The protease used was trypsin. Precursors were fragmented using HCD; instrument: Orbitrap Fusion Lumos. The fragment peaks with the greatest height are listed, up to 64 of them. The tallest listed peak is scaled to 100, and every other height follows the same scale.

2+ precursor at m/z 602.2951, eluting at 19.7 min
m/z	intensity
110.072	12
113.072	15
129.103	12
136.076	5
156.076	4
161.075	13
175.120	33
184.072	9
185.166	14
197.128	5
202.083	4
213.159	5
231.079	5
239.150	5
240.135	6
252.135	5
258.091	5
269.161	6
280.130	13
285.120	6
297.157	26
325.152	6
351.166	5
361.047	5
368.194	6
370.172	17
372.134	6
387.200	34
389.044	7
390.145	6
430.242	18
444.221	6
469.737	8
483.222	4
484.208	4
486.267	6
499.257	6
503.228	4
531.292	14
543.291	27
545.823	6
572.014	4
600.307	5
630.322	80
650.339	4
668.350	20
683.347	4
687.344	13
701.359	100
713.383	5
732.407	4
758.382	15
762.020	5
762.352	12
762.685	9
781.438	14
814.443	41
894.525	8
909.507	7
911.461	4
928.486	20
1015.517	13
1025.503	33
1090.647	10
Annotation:
m/z 175.120: y1 +R
m/z 387.200: y3 +PD
m/z 486.267: y4 +V
m/z 543.291: y5 +G
m/z 630.322: y6 +S
m/z 701.359: y7 +A
m/z 814.443: y8 +L
m/z 928.486: y9 +N
m/z 1015.517: y10 +S
m/z 390.145: b3 +[Carbamidomethyl]-MSN
m/z 503.228: b4 +L
m/z 370.172: y3-NH3
m/z 683.347: y7-H2O
m/z 911.461: y9-NH3
m/z 499.257: y10-H2O(2+)
m/z 258.091: b2-H2O
m/z 372.134: b3-H2O
m/z 161.075: a1
m/z 184.072: internal-SN-H2O
m/z 197.128: internal-VP
m/z 202.083: internal-SN
Candidate: [Carbamidomethyl]-MSNLASGVPDR [85%]
Mods: carbamidomethylation on the N-terminus
Share of listed intensity explained: 53%
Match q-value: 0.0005
Precursor neutral mass: 1202.576 Da